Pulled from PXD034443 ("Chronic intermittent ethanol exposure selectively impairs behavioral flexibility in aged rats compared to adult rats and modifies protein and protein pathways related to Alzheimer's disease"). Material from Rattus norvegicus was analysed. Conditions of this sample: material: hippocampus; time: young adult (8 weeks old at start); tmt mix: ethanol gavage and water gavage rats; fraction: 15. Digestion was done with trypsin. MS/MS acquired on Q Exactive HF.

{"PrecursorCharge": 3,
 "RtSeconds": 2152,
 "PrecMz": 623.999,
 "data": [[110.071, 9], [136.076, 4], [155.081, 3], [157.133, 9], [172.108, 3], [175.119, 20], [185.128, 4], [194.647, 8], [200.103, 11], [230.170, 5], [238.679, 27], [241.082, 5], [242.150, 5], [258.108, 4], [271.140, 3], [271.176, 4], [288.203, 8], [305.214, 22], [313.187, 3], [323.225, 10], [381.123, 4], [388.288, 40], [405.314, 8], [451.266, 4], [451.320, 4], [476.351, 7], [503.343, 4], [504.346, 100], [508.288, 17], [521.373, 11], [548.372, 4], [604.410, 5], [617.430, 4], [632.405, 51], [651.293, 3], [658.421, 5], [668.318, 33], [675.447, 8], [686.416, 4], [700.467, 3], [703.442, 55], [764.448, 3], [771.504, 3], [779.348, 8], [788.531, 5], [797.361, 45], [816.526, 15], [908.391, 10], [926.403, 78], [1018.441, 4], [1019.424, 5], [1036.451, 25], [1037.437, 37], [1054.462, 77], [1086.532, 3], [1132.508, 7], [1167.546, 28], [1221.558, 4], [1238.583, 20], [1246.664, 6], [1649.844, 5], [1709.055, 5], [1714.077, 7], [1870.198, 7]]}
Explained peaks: 175.12 [y1], 288.20 [y2], 451.27 [y3], 508.29 [y4], 668.32 [y5], 797.36 [y6], 926.40 [y7], 1054.46 [y8], 1167.55 [y9], 1238.58 [y10], 504.35 [b2], 632.41 [b3], 703.44 [b4], 816.53 [b5], 271.18 [y2-NH3], 651.29 [y5-NH3], 779.35 [y6-H2O], 908.39 [y7-H2O], 1036.45 [y8-H2O], 1037.44 [y8-NH3], 1221.56 [y10-NH3], 686.42 [b4-NH3], 405.31 [a1], 476.35 [a2], 604.41 [a3], 675.45 [a4], 788.53 [a5], 157.13 [int(AL-CO)], 172.11 [int(AQ-CO)], 185.13 [int(AL)], 200.10 [int(AQ)], 242.15 [int(LQ)], 258.11 [int(QE)], 271.14 [int(AQA)], 313.19 [int(QAL)], 381.12 [int(C[Carbamidomethyl]GY)], 136.08 [immonium Y], 305.21 [whole tag]
Peptide call: K[TMTpro]AQALQEEC[Carbamidomethyl]GYLR
Confidence in the match: firm, 98%
Modifications: a TMTpro tag on K1 and carbamidomethylation on C9; Formula: C74[13C]7H133N21[15N]2O25S; Calculated monoisotopic mass: 1868.9739 Da; Intensity explained: 79%; Bonds covered: 11 of 12; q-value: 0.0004; Organism: Rattus norvegicus